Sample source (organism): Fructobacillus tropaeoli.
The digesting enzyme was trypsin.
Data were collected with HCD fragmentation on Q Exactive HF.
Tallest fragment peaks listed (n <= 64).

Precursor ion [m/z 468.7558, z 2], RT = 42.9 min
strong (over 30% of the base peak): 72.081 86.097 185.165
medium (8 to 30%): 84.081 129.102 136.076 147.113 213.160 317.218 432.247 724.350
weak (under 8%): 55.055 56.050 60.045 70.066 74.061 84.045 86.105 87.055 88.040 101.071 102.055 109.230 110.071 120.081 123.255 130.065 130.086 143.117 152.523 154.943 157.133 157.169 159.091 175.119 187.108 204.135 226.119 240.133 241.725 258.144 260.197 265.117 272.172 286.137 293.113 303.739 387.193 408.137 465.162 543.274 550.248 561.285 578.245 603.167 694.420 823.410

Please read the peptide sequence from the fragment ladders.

Precursor (2+) at m/z 468.7558: neutral mass 935.497 Da.

The y ions, taken from the C-terminus, build up from water plus a proton (19.018):
y1 147.113: +128.095 = K
y2 260.197: +113.084 = L/I
y3 317.218: +57.021 = G
y4 432.247: +115.029 = D
y5 561.285: +129.038 = E
y6 724.350: +163.065 = Y
Spacing between the final y ion and MH+: 212.15 = a gap consistent with L/I + V

Putting the steps together: {212.15}YEDGLK. This is not a full sequence. Any L could be I.

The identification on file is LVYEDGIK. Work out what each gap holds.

212.15: LV, 212.152 by calculation
The whole peptide comes to 935.496 Da, against 935.497 measured.

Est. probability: 99%
Labelled peaks: 72.081 -> Imm-V; 84.045 -> Imm-E-18; 84.081 -> Imm-K-17; 86.097 -> Imm-L/I; 88.040 -> Imm-D; 102.055 -> Imm-E; 129.102 -> y1-18; 130.086 -> y1-17; 136.076 -> Imm-Y; 147.113 -> y1; 185.165 -> a2; 213.160 -> b2; 260.197 -> y2; 265.117 -> internal YE-28; 286.137 -> internal DGI; 293.113 -> internal YE; 317.218 -> y3; 408.137 -> internal YED; 432.247 -> y4; 465.162 -> internal YEDG; 543.274 -> y5-18; 561.285 -> y5; 724.350 -> y6